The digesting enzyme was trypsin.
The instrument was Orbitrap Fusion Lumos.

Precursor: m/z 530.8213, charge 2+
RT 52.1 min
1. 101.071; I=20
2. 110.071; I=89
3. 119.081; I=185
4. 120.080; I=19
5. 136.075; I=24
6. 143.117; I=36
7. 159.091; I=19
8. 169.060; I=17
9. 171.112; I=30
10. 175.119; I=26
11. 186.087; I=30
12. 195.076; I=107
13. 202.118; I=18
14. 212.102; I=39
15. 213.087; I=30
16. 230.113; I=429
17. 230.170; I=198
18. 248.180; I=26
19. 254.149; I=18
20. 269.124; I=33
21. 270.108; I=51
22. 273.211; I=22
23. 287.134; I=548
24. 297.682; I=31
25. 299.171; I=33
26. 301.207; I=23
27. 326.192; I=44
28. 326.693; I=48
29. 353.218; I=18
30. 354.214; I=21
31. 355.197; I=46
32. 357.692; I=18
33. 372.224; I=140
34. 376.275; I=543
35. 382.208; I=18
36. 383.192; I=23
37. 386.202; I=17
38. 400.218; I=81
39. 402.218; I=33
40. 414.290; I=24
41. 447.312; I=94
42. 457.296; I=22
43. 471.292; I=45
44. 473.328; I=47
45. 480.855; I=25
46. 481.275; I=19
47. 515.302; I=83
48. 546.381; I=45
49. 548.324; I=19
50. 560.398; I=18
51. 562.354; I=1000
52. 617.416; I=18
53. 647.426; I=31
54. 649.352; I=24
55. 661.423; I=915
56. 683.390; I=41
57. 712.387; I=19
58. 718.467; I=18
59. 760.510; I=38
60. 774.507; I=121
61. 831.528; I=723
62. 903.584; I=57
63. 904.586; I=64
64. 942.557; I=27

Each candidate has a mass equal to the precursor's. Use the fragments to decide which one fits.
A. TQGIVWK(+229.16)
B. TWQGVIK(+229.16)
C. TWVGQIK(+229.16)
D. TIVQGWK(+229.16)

Candidate A. Matched b and y ions per candidate: 8 for A, 1 for B, 2 for C and 2 for D.

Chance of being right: 99%
Assigned peaks: 562.354: y2 | 661.423: y3 | 831.528: y5 | 287.134: b3 | 376.275: y1 | 230.113: b2 | 230.170: intact tag | 372.224: a4 | 774.507: y4 | 400.218: b4 | 270.108: b3-NH3 | 212.102: b2-H2O | 143.117: internal GI-CO | 299.171: internal QGI | 269.124: b3-H2O | 171.112: internal GI | 186.087: internal QG | 213.087: b2-NH3 | 942.557: y6-NH3 | 383.192: b4-NH3 | 101.071: Imm-Q | 159.091: Imm-W | 481.275: b5-H2O | 202.118: a2 | 382.208: b4-H2O